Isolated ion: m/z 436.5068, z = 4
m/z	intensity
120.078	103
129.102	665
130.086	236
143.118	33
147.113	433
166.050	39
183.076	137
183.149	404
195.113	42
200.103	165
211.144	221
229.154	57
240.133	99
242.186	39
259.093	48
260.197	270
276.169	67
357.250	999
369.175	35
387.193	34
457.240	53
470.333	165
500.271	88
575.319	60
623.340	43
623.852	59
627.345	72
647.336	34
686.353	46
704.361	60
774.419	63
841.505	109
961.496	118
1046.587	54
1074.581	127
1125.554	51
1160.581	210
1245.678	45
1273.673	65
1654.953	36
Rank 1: AQKEGLFKEEILPLK (confidence 99%)
Modified residues: none | Theoretical neutral mass: 1741.9978 Da | Precursor error: +0.2 ppm | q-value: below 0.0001 | Source protein: acetyl-CoA C-acyltransferase (SMACR_03432, A0A8S8ZM99) | Residues: 210-224 | Neutral mass: 1741.998 Da
Peak identities: {"y3": 357.25, "y1-18": 129.10, "y1": 147.11, "int LP-28": 183.15, "y2": 260.20, "y1-17": 130.09, "int LP": 211.14, "y4": 470.33, "b2": 200.10, "b2-17": 183.08, "y7": 841.51, "immonium F": 120.08, "int KEEI": 500.27, "b6": 627.35, "int FK": 276.17, "b11": 1273.67, "b7": 774.42, "b4": 457.24, "int EE": 259.09, "a11": 1245.68, "y2-18": 242.19, "y14-17": 1654.95}

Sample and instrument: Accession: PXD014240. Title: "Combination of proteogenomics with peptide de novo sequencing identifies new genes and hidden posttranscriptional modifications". The biological material was derived from Sordaria macrospora. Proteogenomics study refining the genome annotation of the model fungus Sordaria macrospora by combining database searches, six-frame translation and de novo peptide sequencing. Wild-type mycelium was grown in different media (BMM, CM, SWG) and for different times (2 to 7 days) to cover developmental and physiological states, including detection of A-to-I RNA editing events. The sample was digested using trypsin.